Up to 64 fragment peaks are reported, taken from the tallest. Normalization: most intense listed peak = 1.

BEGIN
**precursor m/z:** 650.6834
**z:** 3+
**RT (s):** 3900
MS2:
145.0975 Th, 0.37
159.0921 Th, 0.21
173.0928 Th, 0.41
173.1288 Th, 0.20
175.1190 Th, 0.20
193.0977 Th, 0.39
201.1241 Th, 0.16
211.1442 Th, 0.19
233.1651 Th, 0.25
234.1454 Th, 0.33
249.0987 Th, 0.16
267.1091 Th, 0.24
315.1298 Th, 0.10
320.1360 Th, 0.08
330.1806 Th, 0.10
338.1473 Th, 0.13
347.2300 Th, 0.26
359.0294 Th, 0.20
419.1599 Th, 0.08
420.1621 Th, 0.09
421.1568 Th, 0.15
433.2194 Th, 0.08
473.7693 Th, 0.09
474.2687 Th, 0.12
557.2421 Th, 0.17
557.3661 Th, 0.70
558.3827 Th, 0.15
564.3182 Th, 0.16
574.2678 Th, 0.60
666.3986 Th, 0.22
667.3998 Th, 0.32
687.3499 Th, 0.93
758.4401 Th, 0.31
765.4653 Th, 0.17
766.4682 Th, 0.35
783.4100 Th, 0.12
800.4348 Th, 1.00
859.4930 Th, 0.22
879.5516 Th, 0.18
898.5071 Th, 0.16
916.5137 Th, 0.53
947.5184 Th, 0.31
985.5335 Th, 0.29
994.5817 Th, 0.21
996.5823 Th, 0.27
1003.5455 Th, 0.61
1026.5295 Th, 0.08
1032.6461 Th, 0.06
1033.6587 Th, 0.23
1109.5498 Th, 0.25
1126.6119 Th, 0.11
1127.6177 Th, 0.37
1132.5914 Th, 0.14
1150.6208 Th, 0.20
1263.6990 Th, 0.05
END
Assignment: KMENAILFSGTSNPLLSK
Match confidence: confident
Other candidates: none in contention
Share of listed intensity explained: 52%
Backbone bonds with an ion: 10 of 17
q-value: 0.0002
From protein: ribose-phosphate diphosphokinase (PF3D7_1325100, Q8IE67)
Taxon: Plasmodium falciparum
Neutral mass: 1949.028 Da
Order not shown by the fragments: K1-A5, S12-N13, P14-L15, S17-K18
Peaks accounted for:
173.1288 int LS-CO
201.1241 int LS
211.1442 int PL
234.1454 y(2)
315.1298 int ENA
347.2300 y(3)
557.2421 b(5)-NH3
557.3661 y(5)
574.2678 b(5)
687.3499 b(6)
758.4401 y(7)
783.4100 b(7)-NH3
800.4348 b(7)
859.4930 y(8)
898.5071 y(9)-H2O
916.5137 y(9)
985.5335 y(10)-H2O
1003.5455 y(10)
1132.5914 y(11)-H2O
1150.6208 y(11)
1263.6990 y(12)

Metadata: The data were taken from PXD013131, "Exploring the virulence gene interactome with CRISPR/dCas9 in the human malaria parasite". Sample species: Plasmodium falciparum 3D7. The sample: strain: 3D7. Proteolysis: trypsin. Run on Q Exactive HF-X, fragmented with HCD.